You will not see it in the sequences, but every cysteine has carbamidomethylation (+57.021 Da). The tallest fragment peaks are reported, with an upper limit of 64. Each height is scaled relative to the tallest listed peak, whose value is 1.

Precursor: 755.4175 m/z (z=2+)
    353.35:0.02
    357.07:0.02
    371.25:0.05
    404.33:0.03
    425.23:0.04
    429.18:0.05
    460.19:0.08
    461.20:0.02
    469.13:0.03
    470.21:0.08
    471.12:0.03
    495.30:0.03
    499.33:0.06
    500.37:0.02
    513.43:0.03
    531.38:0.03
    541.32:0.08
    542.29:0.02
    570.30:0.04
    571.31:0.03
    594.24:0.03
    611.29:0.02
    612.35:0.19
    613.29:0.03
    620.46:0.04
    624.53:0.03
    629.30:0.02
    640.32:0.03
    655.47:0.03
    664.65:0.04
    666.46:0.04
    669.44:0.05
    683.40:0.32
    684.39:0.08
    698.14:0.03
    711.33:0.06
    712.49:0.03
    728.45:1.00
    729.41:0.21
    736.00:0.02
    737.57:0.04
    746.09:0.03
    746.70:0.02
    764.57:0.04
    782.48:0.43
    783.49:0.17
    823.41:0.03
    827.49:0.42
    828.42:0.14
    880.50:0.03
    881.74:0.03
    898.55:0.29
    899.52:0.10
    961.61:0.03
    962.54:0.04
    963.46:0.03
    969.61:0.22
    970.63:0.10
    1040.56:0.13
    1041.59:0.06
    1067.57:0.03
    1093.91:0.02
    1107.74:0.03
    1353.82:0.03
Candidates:
1. LAADVAAAVPDLEVR - 0.99
Modified residues: none; Chemical formula: C66H112N18O22; Intensity explained: 79%; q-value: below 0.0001; From protein: phosphomannomutase (H641_04518, U1FBP0); Observed mass: 1508.820 Da
Labelled peaks:
    353.35:0.02 = b4-H2O
    357.07:0.02 = none
    371.25:0.05 = b4
    404.33:0.03 = none
    425.23:0.04 = none
    429.18:0.05 = none
    460.19:0.08 = none
    461.20:0.02 = none
    469.13:0.03 = none
    470.21:0.08 = b5
    471.12:0.03 = b5 13C
    495.30:0.03 = none
    499.33:0.06 = y4-NH3
    500.37:0.02 = y4-NH3 13C
    513.43:0.03 = a6
    531.38:0.03 = none
    541.32:0.08 = b6
    542.29:0.02 = b6 13C
    570.30:0.04 = none
    571.31:0.03 = none
    594.24:0.03 = none
    611.29:0.02 = none
    612.35:0.19 = b7
    613.29:0.03 = none
    620.46:0.04 = none
    624.53:0.03 = none
    629.30:0.02 = none
    640.32:0.03 = none
    655.47:0.03 = none
    664.65:0.04 = none
    666.46:0.04 = none
    669.44:0.05 = none
    683.40:0.32 = b8
    684.39:0.08 = b8 13C
    698.14:0.03 = none
    711.33:0.06 = y6-NH3
    712.49:0.03 = y6-NH3 13C
    728.45:1.00 = y6
    729.41:0.21 = y6 13C
    736.00:0.02 = none
    737.57:0.04 = none
    746.09:0.03 = none
    746.70:0.02 = none
    764.57:0.04 = none
    782.48:0.43 = b9
    783.49:0.17 = b9 13C
    823.41:0.03 = none
    827.49:0.42 = y7
    828.42:0.14 = y7 13C
    880.50:0.03 = y8-H2O
    881.74:0.03 = none
    898.55:0.29 = y8
    899.52:0.10 = y8 13C
    961.61:0.03 = none
    962.54:0.04 = none
    963.46:0.03 = none
    969.61:0.22 = y9
    970.63:0.10 = y9 13C
    1040.56:0.13 = y10
    1041.59:0.06 = y10 13C
    1067.57:0.03 = none
    1093.91:0.02 = none
    1107.74:0.03 = b12
    1353.82:0.03 = none

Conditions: The sample under study is from Cutibacterium granulosum DSM 20700. The protease here was trypsin. Instrument: Orbitrap Fusion Lumos; fragmentation: CID. The fragment scans are low resolution (about ±0.5 m/z).